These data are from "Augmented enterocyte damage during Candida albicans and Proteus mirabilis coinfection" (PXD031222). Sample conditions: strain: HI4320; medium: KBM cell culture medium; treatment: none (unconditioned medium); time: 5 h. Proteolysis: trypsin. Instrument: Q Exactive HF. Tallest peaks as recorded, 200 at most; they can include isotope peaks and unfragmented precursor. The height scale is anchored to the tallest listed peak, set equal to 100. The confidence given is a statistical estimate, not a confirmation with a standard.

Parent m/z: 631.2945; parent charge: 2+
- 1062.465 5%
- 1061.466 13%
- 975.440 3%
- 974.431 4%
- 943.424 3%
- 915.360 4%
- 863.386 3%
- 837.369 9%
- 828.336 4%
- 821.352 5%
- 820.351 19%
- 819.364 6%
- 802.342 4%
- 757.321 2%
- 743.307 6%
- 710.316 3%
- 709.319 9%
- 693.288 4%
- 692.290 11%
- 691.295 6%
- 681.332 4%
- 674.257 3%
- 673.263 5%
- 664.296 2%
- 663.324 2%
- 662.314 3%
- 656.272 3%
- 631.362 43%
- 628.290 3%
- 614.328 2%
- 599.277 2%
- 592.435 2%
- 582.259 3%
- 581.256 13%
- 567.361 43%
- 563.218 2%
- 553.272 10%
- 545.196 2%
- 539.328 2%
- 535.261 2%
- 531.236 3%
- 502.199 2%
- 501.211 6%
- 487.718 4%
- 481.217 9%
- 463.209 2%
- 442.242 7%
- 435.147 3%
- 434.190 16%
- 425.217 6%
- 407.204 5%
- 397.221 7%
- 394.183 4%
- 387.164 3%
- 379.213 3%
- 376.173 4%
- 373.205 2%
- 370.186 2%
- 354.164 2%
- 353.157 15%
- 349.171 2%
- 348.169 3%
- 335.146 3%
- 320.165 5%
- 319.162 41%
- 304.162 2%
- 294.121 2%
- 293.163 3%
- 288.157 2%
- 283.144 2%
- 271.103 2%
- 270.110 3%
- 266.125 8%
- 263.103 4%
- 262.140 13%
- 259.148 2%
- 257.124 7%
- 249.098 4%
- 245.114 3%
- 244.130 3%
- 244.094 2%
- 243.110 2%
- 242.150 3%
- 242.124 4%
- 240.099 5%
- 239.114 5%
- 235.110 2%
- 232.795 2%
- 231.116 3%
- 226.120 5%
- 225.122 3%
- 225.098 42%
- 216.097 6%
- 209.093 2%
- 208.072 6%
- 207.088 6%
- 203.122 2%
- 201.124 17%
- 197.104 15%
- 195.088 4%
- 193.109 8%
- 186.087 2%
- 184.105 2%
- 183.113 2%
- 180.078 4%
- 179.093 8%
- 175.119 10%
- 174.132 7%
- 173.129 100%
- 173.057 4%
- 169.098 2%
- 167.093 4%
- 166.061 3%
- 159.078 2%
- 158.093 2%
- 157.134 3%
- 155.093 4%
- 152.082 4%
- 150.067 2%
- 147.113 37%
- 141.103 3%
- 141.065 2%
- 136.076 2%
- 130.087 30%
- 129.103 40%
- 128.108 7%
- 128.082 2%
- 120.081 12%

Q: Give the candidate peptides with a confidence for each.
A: SISHQQFDGDK [secure]

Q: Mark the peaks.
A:
120.081  immonium F
129.103  y1-H2O
130.087  y1-NH3
147.113  y1
173.057  int(DG)
173.129  a2
174.132  a2 M+1
183.113  b2-H2O
197.104  int(SH-CO)
201.124  b2
207.088  int(SH-H2O)
225.098  int(SH)
244.130  y2-H2O
245.114  y2-NH3
257.124  int(QQ)
262.140  y2
263.103  int(FD)
266.125  int(HQ)
288.157  b3
319.162  y3
320.165  y3 M+1
335.146  int(SHQ-H2O)
353.157  int(SHQ)
394.183  int(HQQ)
397.221  a4
407.204  b4-H2O
425.217  b4
434.190  y4
463.209  b8-H2O++
481.217  int(SHQQ)
487.718  y8++
531.236  y9++
535.261  b5-H2O
553.272  b5
581.256  y5
582.259  y5 M+1
664.296  b6-NH3
681.332  b6
691.295  y6-H2O
692.290  y6-NH3
693.288  y6-NH3 M+1
709.319  y6
710.316  y6 M+1
819.364  y7-H2O
820.351  y7-NH3
821.352  y7-NH3 M+1
837.369  y7
943.424  b8
974.431  y8
975.440  y8 M+1
1061.466  y9
1062.465  y9 M+1

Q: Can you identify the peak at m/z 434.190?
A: The m/z 434.190 peak is y4, meaning the last 4 residues (DGDK), charge 1+.

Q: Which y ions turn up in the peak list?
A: y1, y2, y3, y4, y5, y6, y7, y8 and y9.

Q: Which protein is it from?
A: Pyridoxamine 5'-phosphate oxidase (PMI1238, B4ETW8, Proteus mirabilis), residues 181 to 191.